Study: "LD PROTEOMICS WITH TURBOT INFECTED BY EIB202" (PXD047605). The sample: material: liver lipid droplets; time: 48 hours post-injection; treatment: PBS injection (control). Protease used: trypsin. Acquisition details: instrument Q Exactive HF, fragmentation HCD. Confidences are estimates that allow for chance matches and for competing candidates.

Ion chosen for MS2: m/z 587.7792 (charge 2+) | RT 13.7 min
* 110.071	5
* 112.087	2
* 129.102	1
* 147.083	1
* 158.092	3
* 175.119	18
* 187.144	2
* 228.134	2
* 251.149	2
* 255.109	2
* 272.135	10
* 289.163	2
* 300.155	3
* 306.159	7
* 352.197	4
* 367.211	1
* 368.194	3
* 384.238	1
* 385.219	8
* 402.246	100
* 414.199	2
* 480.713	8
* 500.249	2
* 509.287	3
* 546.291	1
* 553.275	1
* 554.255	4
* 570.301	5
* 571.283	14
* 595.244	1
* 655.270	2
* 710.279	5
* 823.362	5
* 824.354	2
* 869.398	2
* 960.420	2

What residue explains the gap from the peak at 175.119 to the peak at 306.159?
The gap amounts to 131.040; the matching residue is methionine (M) at residue mass 131.040.

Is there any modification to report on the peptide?
No.

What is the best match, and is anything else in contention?
TLHLDSSDMR
How sure: almost certain, 99%

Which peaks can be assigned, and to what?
[(110.071, "imm(H)"), (112.087, "imm(R-NH3)"), (158.092, "y1-NH3"), (175.119, "y1"), (187.144, "a2"), (306.159, "y2"), (352.197, "b3"), (480.713, "y8^2"), (595.244, "y5"), (710.279, "y6"), (823.362, "y7"), (869.398, "b8"), (960.420, "y8")]

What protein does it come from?
B30.2/SPRY domain-containing protein (si:ch211-14a17.10, A0A8D3E3G7), residues 925 to 934 (other genes whose proteins hold it: 2).